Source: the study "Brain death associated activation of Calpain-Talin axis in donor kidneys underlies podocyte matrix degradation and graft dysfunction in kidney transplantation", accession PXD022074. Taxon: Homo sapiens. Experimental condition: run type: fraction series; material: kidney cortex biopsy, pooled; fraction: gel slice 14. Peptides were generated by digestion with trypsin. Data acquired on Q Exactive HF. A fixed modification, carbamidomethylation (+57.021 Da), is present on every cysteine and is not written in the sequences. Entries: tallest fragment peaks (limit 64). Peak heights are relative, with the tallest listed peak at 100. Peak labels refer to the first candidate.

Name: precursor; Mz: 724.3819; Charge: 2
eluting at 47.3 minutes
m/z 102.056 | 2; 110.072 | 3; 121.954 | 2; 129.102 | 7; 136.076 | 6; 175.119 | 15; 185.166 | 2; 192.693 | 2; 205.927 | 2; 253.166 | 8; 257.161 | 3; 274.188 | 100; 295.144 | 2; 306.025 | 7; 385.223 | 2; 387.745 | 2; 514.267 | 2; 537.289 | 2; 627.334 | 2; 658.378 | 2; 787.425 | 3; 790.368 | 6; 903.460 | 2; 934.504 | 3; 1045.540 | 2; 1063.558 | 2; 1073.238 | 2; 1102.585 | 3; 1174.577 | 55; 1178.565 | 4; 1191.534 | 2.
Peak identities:
- 175.119: y1+ +R
- 274.188: y2+ +V
- 658.378: y6+
- 787.425: y7+ +E
- 934.504: y8+ +F
- 1063.558: y9+ +E
- 1178.565: y10+ +D
- 385.223: b3+ +LRD
- 514.267: b4+ +E
- 790.368: b6+ +FE
- 903.460: b7+ +I
- 1174.577: b10+ +VGD
- 257.161: y2-NH3+
- 1045.540: y9-H2O+
- 253.166: b2-NH3+
- 102.056: imm(E)
Putative peptide: LRDEFEIVGDVR, secure
Modifications: none
Molecular formula: C63H102N18O21
Calculated monoisotopic mass: 1446.7467 Da
Error: +1.8 ppm
Backbone bonds with an ion: 8 of 11
Protein match: Alanine--glyoxylate aminotransferase 2, mitochondrial (AGXT2, Q9BYV1)
Residues: 421-432
Species: Homo sapiens
Neutral mass: 1446.749 Da
Order not shown by the fragments: L1-R2, V8-D10